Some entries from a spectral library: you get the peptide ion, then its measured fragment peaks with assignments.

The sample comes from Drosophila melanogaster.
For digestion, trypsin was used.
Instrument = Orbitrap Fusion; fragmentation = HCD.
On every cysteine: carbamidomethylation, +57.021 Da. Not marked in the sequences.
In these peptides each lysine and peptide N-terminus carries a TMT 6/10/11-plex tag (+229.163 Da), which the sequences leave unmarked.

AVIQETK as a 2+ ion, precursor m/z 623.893
110.071 21
114.712 9
167.081 9
167.093 15
175.119 24
188.159 14
189.045 8
206.759 10
212.103 9
227.955 17
227.965 26
230.170 100 whole tag
273.212 11 a1
287.191 9
301.207 32 b1
359.213 11
372.281 10 a2
373.705 9
376.276 29 y1
400.276 17 b2
452.753 8
472.300 11
477.321 9 y2
513.360 13 b3
601.345 14
619.319 9
659.554 8
662.897 10
703.393 10
734.423 10 y4
735.880 8
776.510 8
826.497 9
847.507 14 y5
901.628 8
1085.998 9
1088.654 23
1092.654 20
1102.272 9
1235.671 12
Posterior probability: 0.95

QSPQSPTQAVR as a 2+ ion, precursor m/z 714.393
112.087 6 immonium R-NH3
115.086 6
116.070 7
143.117 6 internal AV-CO
144.076 13
158.092 16 y1-NH3
171.112 10 internal AV
173.149 13
175.118 70 y1
176.159 12
186.152 8
188.159 8
199.107 7 internal PT
216.134 6
226.118 10 internal PQ
230.169 84 whole tag
247.196 10
257.160 13 y2-NH3
274.187 7 y2
309.155 10 internal PTQ-H2O
313.150 11 internal SPQ
327.165 14 internal PTQ
330.233 45 a1
345.223 8 y3
358.228 84 b1
370.199 6
379.205 7
398.202 16 internal PTQA
417.265 25 a2
445.260 62 b2
473.282 7 y4
485.233 6
497.271 8 internal PTQAV
579.344 8
598.365 28
642.376 12 a4
654.355 11 y6-NH3
670.371 39 b4
692.379 8
699.387 10
705.387 12 prec-H2O++
705.880 16 prec-NH3++
729.408 19 a5
739.393 12 b5-H2O
741.387 7 y7-NH3
757.402 65 b5
784.429 8
886.470 9 y8
937.491 7 b7-H2O
955.504 15 b7
966.499 9 y9-NH3
983.524 100 y9
1040.546 9
1053.530 7 y10-NH3
1070.556 88 y10
1083.560 14 b8
1154.597 15 b9
1181.588 9
1198.615 24
1252.628 15
1255.635 15
1269.650 94
1272.661 62
1273.658 63
Posterior probability: 0.99

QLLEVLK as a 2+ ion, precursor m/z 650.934
110.071 8
136.076 4
153.212 5
159.091 7
173.149 7
175.119 5
176.159 11
186.153 6
188.159 8
200.103 5
218.151 4
227.958 28
230.170 100 whole tag
246.661 5
247.196 7
330.233 42 a1
356.217 5 internal LLE
358.228 86 b1
376.275 70 y1
443.318 24 a2
455.284 6 internal LLEV
471.313 54 b2
489.360 49 y2
556.400 9 a3
584.397 37 b3
588.429 27 y3
597.062 4
642.417 7 prec-NH3++
685.441 10 a4
713.438 81 b4
717.469 32 y4
784.510 6 a5
806.291 4
812.507 52 b5
830.557 26 y5
914.683 5
921.088 5
925.593 14 b6
943.641 39 y6
991.691 5
1054.672 6
1071.699 12
1125.706 7
1142.734 40
1145.744 19
Posterior probability: 0.99

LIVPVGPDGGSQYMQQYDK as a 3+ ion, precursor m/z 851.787
110.071 10
120.081 16
135.601 5
136.076 15 immonium Y
136.150 7
143.118 9
147.409 5
150.986 6
213.087 5 internal PD
216.098 9 internal SQ
227.961 29
230.170 39 whole tag
260.106 7 internal MQ
270.108 19 internal GPD
272.433 5
300.155 6
315.260 8 a1
327.129 13 internal GPDG
343.254 22 b1
349.462 8
376.275 44 y1
384.151 7
417.139 5
446.737 7 y5-H2O++
456.338 45 b2
466.228 6 internal PVGPD
491.304 15 y2
527.413 12 a3
555.406 100 b3
581.231 7
599.243 6
647.807 6
654.366 37 y3
717.398 11
750.526 6
751.527 60 b5
765.395 10 y4-NH3
782.425 24 y4
808.548 30 b6
830.484 11
872.494 7
893.458 12 y5-NH3
910.484 14 y5
943.532 9
977.552 8
986.315 6
1041.522 16 y6
1072.575 12
1134.667 9 b10
1204.584 12 y7
1209.634 8
1306.680 10
1555.562 7
1780.107 6
1824.941 6
1919.201 6
2232.183 6
2240.001 8
2304.794 6
Posterior probability: 0.99

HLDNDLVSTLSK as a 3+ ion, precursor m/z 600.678
110.071 8 immonium H
114.030 6
115.687 5
120.081 49
125.447 6
125.672 5
156.341 6
169.097 11
169.120 6
176.160 10
180.332 5
183.149 15
192.142 5
227.960 29
230.169 55 whole tag
248.179 7
280.647 7
298.174 10 b3++
308.168 6
322.527 6
339.413 6
355.195 8 b4++
357.191 6
367.229 17 b1
376.275 28 y1
404.194 15 b5-NH3++
412.708 100 b5++
426.949 7
433.297 8
442.277 7
443.281 14
444.301 7
455.252 8
462.302 7 b2-H2O
463.307 45 y2
502.318 18
529.311 16
530.313 35
572.355 7
573.356 16
576.393 21 y3
582.380 11
602.354 8
603.364 8
649.274 6
672.389 8
673.389 18
677.440 12 y4
715.446 7
764.471 24 y5
820.460 15
821.463 19
824.409 69 b5
937.493 21 b6
989.551 7
1095.866 7
1117.917 6
1122.255 6
1491.573 7
1555.594 8
1795.904 6
Posterior probability: 0.99

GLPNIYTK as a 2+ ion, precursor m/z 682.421
110.071 21
120.081 11
124.087 39
136.075 16 immonium Y
138.991 13
143.835 13
157.001 11
173.150 12
175.119 29
216.003 12
217.200 11
219.811 10
227.957 46
227.967 23
230.170 100 whole tag
236.206 13
287.191 37 b1
325.187 13 internal LPN
372.281 37 a2
376.275 30 y1
400.276 40 b2
461.813 11
470.757 19
477.324 18 y2
489.803 11
511.376 13
543.012 12
557.325 15
611.370 18 b4
640.387 31 y3
724.451 16 b5
732.414 23
778.185 11
848.380 11
964.567 49 y6
1095.925 13
1205.698 18
1209.698 25
1321.493 13
Posterior probability: 0.99